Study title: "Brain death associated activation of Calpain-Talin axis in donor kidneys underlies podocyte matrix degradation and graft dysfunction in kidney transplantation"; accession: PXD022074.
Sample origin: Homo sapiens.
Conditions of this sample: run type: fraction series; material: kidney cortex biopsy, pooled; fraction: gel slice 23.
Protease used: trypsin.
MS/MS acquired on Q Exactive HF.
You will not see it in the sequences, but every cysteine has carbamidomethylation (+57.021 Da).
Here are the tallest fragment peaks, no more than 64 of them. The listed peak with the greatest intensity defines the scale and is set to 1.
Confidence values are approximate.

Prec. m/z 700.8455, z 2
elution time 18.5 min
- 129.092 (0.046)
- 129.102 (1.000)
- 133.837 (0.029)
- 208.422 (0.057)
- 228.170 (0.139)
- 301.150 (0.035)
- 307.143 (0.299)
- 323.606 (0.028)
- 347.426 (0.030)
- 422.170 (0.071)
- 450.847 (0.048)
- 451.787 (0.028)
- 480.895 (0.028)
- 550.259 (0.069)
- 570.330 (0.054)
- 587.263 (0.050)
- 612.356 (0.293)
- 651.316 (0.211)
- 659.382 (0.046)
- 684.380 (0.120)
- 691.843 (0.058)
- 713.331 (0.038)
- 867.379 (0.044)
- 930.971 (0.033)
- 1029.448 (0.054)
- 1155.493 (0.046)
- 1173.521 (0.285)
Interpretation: VKGSNTTYKDCK
Confidence in the match: 99%
Formula: C58H97N17O21S | Theoretical neutral mass: 1399.6766 Da | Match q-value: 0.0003 | Protein: Mth938 domain-containing protein (AAMDC, Q9H7C9) | Protein positions: 16-27 | Protein's organism: Homo sapiens | Measured neutral mass: 1399.676 Da
What each peak is:
307.143  y2
422.170  y3
550.259  y4
713.331  y5
1173.521  y10
587.263  y10(2+)
651.316  y11(2+)
228.170  b2
129.102  y1-18
691.843  parent-18(2+)